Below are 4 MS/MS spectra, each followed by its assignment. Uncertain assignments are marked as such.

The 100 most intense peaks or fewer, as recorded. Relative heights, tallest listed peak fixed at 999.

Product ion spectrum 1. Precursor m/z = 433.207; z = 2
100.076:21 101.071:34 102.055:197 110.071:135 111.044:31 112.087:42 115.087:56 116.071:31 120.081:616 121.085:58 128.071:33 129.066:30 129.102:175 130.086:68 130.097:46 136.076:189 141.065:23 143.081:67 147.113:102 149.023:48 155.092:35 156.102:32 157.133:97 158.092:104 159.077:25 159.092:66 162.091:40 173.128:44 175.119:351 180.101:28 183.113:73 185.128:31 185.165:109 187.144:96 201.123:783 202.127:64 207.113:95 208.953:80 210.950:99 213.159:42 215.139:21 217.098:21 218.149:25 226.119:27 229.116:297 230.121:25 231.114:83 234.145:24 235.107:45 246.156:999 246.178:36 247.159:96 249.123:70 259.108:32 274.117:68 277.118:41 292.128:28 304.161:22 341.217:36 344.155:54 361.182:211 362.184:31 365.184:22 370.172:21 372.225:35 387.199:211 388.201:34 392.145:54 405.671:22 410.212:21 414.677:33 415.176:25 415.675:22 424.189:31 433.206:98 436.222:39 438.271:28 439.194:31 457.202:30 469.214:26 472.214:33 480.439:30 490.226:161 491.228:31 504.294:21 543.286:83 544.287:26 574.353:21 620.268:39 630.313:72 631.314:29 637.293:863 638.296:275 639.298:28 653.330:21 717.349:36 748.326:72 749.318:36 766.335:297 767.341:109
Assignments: 175.119 is y1 +R; 246.156 is y2 +A; 361.182 is y3 +D; 490.226 is y4 +E; 637.293 is y5 +F; 766.335 is y6 +E; 229.116 is b2 +VE; 158.092 is y1-NH3; 344.155 is y3-NH3; 472.214 is y4-H2O; 748.326 is y6-H2O; 201.123 is a2; 433.206 is parent^2; 249.123 is EF-CO internal; 259.108 is EF-H2O internal; 277.118 is EF internal; 392.145 is FED internal; 102.055 is imm E; 112.087 is imm R-NH3; 120.081 is imm F; 121.085 is imm F isotope; 202.127 is a2 isotope; 230.121 is b2 isotope; 247.159 is y2 isotope; 362.184 is y3 isotope; 491.228 is y4 isotope; 638.296 is y5 isotope; 639.298 is y5 2nd isotope; 767.341 is y6 isotope
Candidate: VEFEDAR - confident

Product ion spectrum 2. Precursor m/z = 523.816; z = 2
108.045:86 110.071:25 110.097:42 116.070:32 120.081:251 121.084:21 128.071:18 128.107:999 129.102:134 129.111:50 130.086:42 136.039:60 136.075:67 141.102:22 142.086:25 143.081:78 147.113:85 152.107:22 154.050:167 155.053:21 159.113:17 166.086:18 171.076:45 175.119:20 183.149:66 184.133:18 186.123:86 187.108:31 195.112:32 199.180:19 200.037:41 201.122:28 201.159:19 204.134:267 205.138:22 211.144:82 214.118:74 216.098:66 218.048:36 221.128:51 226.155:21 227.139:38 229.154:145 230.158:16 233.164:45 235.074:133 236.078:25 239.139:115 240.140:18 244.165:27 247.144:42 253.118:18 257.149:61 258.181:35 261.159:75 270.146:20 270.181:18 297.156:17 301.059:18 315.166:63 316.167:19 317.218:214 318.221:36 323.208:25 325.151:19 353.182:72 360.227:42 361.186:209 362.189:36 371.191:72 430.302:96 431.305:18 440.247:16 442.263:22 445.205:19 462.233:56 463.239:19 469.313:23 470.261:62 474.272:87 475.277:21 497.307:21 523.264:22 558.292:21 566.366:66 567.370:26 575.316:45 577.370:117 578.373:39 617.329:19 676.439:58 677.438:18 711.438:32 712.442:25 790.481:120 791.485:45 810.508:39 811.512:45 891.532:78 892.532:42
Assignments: 147.113 is y1 +K; 204.134 is y2 +G; 317.218 is y3 +I; 430.302 is y4 +I; 577.370 is y5 +F; 676.439 is y6 +V; 790.481 is y7 +N; 891.532 is y8 +T; 257.149 is b2 +[Acetyl]-LT; 371.191 is b3 +N; 470.261 is b4 +V; 617.329 is b5 +F; 129.102 is y1-H2O; 130.086 is y1-NH3; 186.123 is y2-H2O; 187.108 is y2-NH3; 239.139 is b2-H2O; 353.182 is b3-H2O; 128.107 is a1; 229.154 is a2; 442.263 is a4; 214.118 is NV internal; 216.098 is TN internal; 233.164 is FI-CO internal; 247.144 is VF internal; 261.159 is FI internal; 297.156 is TNV-H2O internal; 315.166 is TNV internal; 360.227 is VFI internal; 361.186 is NVF internal; 462.233 is TNVF internal; 474.272 is NVFI internal; 120.081 is imm F; 121.084 is imm F isotope; 129.111 is a1 isotope; 205.138 is y2 isotope; 230.158 is a2 isotope; 240.140 is b2-H2O isotope; 316.167 is TNV internal isotope; 318.221 is y3 isotope; 362.189 is NVF internal isotope; 431.305 is y4 isotope; 463.239 is TNVF internal isotope; 475.277 is NVFI internal isotope; 578.373 is y5 isotope; 677.438 is y6 isotope; 791.485 is y7 isotope; 892.532 is y8 isotope
Candidate: [Acetyl]-LTNVFIIGK - fairly confident

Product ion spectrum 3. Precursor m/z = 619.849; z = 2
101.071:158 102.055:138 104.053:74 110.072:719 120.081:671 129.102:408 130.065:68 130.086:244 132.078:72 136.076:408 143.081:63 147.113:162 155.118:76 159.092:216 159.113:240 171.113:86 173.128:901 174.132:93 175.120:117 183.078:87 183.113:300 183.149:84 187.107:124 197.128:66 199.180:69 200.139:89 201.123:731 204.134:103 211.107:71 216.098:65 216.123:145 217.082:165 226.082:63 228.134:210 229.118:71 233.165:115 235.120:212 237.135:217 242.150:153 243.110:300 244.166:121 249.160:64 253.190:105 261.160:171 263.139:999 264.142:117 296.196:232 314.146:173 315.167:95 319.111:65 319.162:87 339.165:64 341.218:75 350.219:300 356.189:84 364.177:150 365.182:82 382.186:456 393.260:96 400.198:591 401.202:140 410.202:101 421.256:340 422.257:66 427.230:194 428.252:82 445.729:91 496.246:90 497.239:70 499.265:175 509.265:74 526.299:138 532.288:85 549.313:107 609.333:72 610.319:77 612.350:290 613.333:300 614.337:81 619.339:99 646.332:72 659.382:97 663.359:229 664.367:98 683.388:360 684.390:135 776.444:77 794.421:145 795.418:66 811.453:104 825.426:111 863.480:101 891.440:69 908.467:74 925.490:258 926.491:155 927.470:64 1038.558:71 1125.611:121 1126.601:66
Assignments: 263.139 is y2 +PF; 400.198 is y3 +H; 499.265 is y4 +V; 612.350 is y5 +L; 683.388 is y6 +A; 811.453 is y7 +Q; 925.490 is y8 +N; 1125.611 is y10 +SL; 201.123 is b2 +IS; 428.252 is b4 +LN; 382.186 is y3-H2O; 794.421 is y7-NH3; 908.467 is y8-NH3; 183.113 is b2-H2O; 296.196 is b3-H2O; 609.333 is b6-H2O; 610.319 is b6-NH3; 173.128 is a2; 200.139 is LN-CO internal; 228.134 is LN internal; 235.120 is HP internal; 237.135 is VH internal; 243.110 is NQ internal; 314.146 is NQA internal; 315.167 is SLN internal; 350.219 is LVH internal; 421.256 is ALVH internal; 427.230 is LNQA internal; 101.071 is imm Q; 110.072 is imm H; 120.081 is imm F; 174.132 is a2 isotope; 264.142 is y2 isotope; 401.202 is y3 isotope; 422.257 is ALVH internal isotope; 684.390 is y6 isotope; 795.418 is y7-NH3 isotope; 926.491 is y8 isotope
Candidate: ISLNQALVHPF - confident

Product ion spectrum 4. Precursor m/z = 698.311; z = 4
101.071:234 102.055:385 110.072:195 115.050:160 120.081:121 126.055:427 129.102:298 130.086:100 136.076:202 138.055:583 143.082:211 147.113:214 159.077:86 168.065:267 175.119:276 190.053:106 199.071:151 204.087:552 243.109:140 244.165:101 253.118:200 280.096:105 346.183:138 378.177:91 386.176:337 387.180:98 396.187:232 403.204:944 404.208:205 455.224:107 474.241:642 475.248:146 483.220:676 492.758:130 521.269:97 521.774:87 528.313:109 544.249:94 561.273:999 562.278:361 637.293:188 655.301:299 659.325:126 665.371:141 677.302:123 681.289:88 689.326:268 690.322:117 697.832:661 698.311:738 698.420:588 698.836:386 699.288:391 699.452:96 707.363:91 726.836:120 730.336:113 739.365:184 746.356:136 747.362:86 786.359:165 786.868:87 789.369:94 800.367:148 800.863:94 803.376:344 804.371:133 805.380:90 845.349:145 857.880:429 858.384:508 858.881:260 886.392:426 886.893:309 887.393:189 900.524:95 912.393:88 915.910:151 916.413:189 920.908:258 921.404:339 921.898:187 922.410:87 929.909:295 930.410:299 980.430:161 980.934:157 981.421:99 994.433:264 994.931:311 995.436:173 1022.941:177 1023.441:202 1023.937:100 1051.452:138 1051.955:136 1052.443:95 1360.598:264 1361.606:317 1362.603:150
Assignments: 175.119 is y1 +R; 346.183 is y3 +GN; 403.204 is y4 +G; 474.241 is y5 +A; 561.273 is y6 +S; 689.326 is y7 +Q; 746.356 is y8 +G; 803.376 is y9 +G; 386.176 is b3 +NDR; 845.349 is b6 +W[Oxidation]QE; 726.836 is b12^2; 800.367 is b13^2 +F; 857.880 is b14^2 +D; 886.392 is b15^2 +G; 929.909 is b16^2 +S; 994.433 is b17^2 +E; 1022.941 is b18^2 +G; 1051.452 is b19^2 +G; 544.249 is y6-NH3; 915.910 is y19-H2O^2; 920.908 is b16-H2O^2; 921.404 is b16-NH3^2; 698.311 is parent^4; 115.050 is GG internal; 159.077 is SA internal; 243.109 is GGQ internal; 101.071 is imm Q; 102.055 is imm E; 120.081 is imm F; 387.180 is b3 isotope; 404.208 is y4 isotope; 475.248 is y5 isotope; 562.278 is y6 isotope; 747.362 is y8 isotope; 800.863 is b13^2 isotope; 858.384 is b14^2 isotope; 858.881 is b14^2 2nd isotope; 886.893 is b15^2 isotope; 887.393 is b15^2 2nd isotope; 916.413 is y19-H2O^2 isotope; 921.898 is b16-NH3^2 isotope; 930.410 is b16^2 isotope; 994.931 is b17^2 isotope; 995.436 is b17^2 2nd isotope; 1023.441 is b18^2 isotope; 1023.937 is b18^2 2nd isotope; 1051.955 is b19^2 isotope
Candidate: NDRW[Oxidation]QEPERPAGFDGSEGGQSAGGNR - leaning

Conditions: Species: Drosophila melanogaster. Proteins were proteolysed with trypsin. For these measurements the instrument was Q Exactive and fragmentation was done by HCD.